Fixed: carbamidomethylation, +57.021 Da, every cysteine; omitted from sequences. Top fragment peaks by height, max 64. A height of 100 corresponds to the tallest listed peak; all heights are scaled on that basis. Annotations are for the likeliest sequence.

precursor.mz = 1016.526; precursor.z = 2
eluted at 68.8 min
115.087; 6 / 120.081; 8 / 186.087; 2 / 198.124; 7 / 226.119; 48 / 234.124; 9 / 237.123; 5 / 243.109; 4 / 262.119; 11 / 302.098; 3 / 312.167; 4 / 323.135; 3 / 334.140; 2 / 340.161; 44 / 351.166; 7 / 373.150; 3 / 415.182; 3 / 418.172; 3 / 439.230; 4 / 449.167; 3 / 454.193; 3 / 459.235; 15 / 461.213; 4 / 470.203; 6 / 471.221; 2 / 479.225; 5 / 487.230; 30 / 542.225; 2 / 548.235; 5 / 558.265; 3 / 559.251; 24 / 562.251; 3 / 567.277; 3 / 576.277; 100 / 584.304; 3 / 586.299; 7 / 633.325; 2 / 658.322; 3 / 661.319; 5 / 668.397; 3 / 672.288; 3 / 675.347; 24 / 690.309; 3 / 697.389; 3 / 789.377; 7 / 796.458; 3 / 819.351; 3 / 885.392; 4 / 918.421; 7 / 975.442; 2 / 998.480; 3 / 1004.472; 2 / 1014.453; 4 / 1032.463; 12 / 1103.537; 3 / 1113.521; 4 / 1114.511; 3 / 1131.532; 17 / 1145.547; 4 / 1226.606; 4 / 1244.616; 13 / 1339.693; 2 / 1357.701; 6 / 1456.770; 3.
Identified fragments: y2 237.123 | y3 351.166 | y4 479.225 | y5 576.277 | y6 675.347 | b5 548.235 | b6 661.319 | b7 789.377 | b8 918.421 | b9 975.442 | b10 1032.463 | b11 1131.532 | b12 1244.616 | b13 1357.701 | b14 1456.770 | y3-NH3 334.140 | y4-H2O 461.213 | y5-NH3 559.251 | y6-NH3 658.322 | b10-H2O 1014.453 | b11-H2O 1113.521 | b11-NH3 1114.511 | b12-H2O 1226.606 | b13-H2O 1339.693 | a6 633.325 | a10 1004.472 | a11 1103.537 | internal PQ-CO 198.124 | internal PQ 226.119 | internal NF-CO 234.124 | internal QN 243.109 | internal NF 262.119 | internal DGE 302.098 | internal PQN 340.161 | internal DGEL 415.182 | internal VPQN 439.230 | internal FDGE 449.167 | internal PQNF 487.230 | immonium F 120.081
First choice: VFDGELQEGGVLIVPQNFA
How sure: confident, 99%
Monoisotopic mass: 2031.0313 Da
Taxon: Glycine max
Peptide ends: one end was not made by the enzyme
Order not fixed by the main ion series: V1-E5, F18-A19

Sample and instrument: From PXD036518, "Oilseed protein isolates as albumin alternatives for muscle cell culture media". Recorded for this sample: organism: Glycine max; material: soybean protein isolate; extract: alkaline extraction, acid precipitation, soluble at pH 7.2, ultrafiltration 3 kDa. The peptides come from proteins digested with trypsin. MS instrument: Orbitrap Exploris 480 | fragmentation: HCD.